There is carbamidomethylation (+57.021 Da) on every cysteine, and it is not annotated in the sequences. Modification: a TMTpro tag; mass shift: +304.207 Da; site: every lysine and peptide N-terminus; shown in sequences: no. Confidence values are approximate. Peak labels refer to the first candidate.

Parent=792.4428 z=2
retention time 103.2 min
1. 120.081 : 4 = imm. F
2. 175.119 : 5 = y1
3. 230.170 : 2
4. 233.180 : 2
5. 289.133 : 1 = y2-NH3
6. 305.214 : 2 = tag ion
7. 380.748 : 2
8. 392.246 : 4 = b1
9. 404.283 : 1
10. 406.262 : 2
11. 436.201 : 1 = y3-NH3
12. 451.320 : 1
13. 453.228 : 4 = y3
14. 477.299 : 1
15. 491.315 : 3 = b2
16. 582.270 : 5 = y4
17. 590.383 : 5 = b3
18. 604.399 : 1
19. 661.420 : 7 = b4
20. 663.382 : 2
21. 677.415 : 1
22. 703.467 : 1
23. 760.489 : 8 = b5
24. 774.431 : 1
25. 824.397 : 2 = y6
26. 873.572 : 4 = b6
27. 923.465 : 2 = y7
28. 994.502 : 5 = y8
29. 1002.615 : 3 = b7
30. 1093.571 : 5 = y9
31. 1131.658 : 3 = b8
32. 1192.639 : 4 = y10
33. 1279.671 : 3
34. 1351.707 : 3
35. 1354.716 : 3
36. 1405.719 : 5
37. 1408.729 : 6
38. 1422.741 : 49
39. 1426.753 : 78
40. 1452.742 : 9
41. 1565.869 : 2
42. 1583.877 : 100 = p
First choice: SVVAVLEEFMR, secure
Modifications: only the fixed ones; Elemental formula: C65[13C]7H119N15[15N]2O20S; Theoretical neutral mass: 1582.8714 Da; Precursor error: -0.2 ppm; Backbone bonds with an ion: 9 of 10; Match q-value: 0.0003; Order not fixed by the main ion series: F9-M10

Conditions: The analysed material came from Rattus norvegicus. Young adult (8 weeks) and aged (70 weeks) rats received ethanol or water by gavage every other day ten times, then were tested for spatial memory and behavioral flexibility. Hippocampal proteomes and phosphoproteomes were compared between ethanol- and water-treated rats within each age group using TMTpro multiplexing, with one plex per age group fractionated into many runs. Sample conditions: material: hippocampus; time: aged (70 weeks old at start); tmt mix: ethanol gavage and water gavage rats; fraction: 15. Enzyme: trypsin. Spectra were acquired on Q Exactive HF.